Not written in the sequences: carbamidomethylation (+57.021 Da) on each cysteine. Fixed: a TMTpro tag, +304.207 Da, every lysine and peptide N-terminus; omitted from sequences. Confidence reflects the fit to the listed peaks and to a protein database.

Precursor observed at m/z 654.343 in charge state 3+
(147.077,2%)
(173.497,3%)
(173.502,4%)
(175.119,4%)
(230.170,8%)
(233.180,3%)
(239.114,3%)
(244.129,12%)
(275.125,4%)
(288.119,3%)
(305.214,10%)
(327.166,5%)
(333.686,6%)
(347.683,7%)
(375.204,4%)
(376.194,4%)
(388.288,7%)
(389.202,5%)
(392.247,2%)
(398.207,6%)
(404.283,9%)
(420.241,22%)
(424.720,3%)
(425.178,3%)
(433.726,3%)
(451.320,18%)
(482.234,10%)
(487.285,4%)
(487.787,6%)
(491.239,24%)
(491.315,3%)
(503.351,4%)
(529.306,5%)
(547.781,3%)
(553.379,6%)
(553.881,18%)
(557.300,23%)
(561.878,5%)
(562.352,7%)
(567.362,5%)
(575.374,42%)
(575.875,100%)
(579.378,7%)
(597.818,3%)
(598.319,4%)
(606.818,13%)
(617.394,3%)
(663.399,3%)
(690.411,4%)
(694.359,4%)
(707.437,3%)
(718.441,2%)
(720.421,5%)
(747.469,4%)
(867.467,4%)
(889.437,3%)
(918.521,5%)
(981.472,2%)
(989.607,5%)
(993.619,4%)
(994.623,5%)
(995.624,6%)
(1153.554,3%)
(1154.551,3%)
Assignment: DHHTADLCQQK
Probability: 0.99
Modifications: only the fixed ones | Chemical formula: C70[13C]14H135N21[15N]4O26S | Monoisotopic mass: 1960.0082 Da | Intensity explained: 35% | Bond coverage: 10 of 10 | Protein: Protein-glutamine gamma-glutamyltransferase 2 (Tgm2, Q9WVJ6) | Position in protein: 20-30 | Precursor neutral mass: 1960.007 Da | Residues the ladder does not order: none
Annotation: 288.119 [internal-TAD] | 305.214 [whole tag] | 347.683 [b3++] | 389.202 [b4-H2O++] | 392.247 [a1+] | 398.207 [b4++] | 420.241 [b1+] | 424.720 [b5-H2O++] | 425.178 [internal-HTAD] | 433.726 [b5++] | 451.320 [y1+] | 482.234 [b6-H2O++] | 491.239 [b6++] | 529.306 [a2+] | 547.781 [b7++] | 557.300 [b2+] | 562.352 [y2-NH3+] | 579.378 [y2+] | 690.411 [y3-NH3+] | 694.359 [b3+] | 707.437 [y3+] | 867.467 [y4+] | 981.472 [b6+]

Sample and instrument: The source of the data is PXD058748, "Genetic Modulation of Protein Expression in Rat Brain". Organism: Rattus norvegicus. Proteins were digested with trypsin. MS2 spectra: HCD, acquired on Orbitrap Fusion.